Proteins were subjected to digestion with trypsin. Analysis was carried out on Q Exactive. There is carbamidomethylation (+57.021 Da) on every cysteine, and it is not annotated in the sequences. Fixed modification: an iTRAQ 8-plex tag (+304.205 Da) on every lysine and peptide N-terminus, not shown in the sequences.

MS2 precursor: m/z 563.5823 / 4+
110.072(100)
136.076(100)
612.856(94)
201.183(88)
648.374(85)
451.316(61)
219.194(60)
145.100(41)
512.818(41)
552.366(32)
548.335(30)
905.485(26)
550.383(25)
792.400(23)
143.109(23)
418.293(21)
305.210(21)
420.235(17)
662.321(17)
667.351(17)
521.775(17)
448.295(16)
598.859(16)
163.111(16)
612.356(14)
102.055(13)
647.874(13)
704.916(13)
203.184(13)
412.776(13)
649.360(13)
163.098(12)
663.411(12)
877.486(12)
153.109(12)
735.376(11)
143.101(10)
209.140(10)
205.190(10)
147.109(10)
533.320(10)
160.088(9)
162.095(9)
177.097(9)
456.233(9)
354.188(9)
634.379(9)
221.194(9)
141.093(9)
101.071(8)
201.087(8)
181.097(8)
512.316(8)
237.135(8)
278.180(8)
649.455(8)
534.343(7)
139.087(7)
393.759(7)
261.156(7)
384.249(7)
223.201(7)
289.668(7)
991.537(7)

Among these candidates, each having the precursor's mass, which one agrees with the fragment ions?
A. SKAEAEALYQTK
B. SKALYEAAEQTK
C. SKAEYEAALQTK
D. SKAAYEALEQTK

Answer: A (SKAEAEALYQTK).

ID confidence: 99%
Fragment annotation:
136.076	Imm-Y
612.856	b6++
648.374	b7++
451.316	y1
512.818	b4++
552.366	y2
548.335	b5++
305.210	cleaved tag
448.295	b3++
102.055	Imm-E
704.916	b8++
412.776	b2++
101.071	Imm-Q